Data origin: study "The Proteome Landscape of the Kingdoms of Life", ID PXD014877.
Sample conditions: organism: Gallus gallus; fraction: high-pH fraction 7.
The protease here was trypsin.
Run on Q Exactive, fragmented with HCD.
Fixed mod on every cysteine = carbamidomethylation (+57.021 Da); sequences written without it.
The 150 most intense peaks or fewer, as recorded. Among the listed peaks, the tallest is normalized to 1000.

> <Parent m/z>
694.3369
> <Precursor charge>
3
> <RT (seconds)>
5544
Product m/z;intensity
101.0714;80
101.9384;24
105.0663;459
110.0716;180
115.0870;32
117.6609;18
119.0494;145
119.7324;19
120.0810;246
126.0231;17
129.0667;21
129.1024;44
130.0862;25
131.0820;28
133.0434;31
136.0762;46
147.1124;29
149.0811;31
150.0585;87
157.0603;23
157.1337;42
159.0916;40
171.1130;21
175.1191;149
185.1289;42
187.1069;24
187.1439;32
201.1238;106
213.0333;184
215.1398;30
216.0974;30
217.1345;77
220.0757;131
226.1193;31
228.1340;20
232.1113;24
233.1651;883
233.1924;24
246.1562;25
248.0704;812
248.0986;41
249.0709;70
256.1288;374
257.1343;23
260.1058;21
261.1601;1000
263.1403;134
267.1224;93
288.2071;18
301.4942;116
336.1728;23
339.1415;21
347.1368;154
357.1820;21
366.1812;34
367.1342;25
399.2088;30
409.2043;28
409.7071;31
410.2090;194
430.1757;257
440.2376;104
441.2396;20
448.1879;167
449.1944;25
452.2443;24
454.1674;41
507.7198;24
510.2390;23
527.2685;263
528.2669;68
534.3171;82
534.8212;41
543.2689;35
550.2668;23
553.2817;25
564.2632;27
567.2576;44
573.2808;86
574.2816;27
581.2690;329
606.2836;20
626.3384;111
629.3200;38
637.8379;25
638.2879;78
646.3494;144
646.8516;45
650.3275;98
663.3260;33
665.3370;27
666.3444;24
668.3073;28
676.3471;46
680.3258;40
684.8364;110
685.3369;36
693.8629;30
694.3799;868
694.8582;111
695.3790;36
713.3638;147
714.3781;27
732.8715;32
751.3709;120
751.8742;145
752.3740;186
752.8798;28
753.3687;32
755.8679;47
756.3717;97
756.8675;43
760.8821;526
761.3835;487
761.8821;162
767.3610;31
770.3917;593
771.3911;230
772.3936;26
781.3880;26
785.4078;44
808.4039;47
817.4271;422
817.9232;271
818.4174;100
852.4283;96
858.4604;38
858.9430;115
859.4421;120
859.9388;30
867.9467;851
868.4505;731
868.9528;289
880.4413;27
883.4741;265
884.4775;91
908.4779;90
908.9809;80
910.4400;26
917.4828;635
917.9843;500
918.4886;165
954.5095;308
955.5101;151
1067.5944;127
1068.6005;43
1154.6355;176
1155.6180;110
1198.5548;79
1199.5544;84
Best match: SCVTIGGDHSLALGSVSGHAR 0.90
Modified residues: only the fixed ones
Chemical formula: C85H141N29O30S
Calculated mass: 2080.0120 Da
Error: -11.1 ppm
Explained intensity: 60%
Cleavages seen: 17 of 20
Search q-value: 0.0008
Protein's organism: Gallus gallus
Termini: one end was not made by the enzyme
Order not shown by the fragments: G6-D8, G18-H19
Identified fragments:
immonium H 110.0716
immonium C(cam) 133.0434
int LA-CO 157.1337
int IG 171.1130
y1 175.1191
int LA 185.1289
int SV 187.1069
int TI-CO 187.1439
int VT 201.1238
int TI 215.1398
a2 220.0757
int IGG 228.1340
int CV-CO 232.1113
y2 246.1562
b2 248.0704
b2 iso1 249.0709
int CV 260.1058
b3 347.1368
int GGDH 367.1342
b4-H2O 430.1757
y4 440.2376
y4 iso1 441.2396
b4 448.1879
b4 iso1 449.1944
b10++ 507.7198
y5-NH3 510.2390
y5 527.2685
y5 iso1 528.2669
b11++ 564.2632
y6 626.3384
y13-NH3++ 637.8379
y13++ 646.3494
y13++ iso1 646.8516
y20+++ 665.3370
b14++ 684.8364
b14++ iso1 685.3369
y7 713.3638
y16-H2O++ 751.8742
y8-H2O 752.3740
y16++ 760.8821
y16++ iso1 761.3835
y16++ iso2 761.8821
y8 770.3917
y8 iso1 771.3911
y8 iso2 772.3936
y17++ 817.4271
y17++ iso1 817.9232
y17++ iso2 818.4174
y18-H2O++ 858.9430
y18-H2O++ iso1 859.4421
y18-H2O++ iso2 859.9388
y18++ 867.9467
y18++ iso1 868.4505
y18++ iso2 868.9528
y9 883.4741
y9 iso1 884.4775
y19-H2O++ 908.4779
y19-H2O++ iso1 908.9809
y19++ 917.4828
y19++ iso1 917.9843
y19++ iso2 918.4886
y10 954.5095
y10 iso1 955.5101
y11 1067.5944
y11 iso1 1068.6005
y12 1154.6355
b12 1198.5548
b12 iso1 1199.5544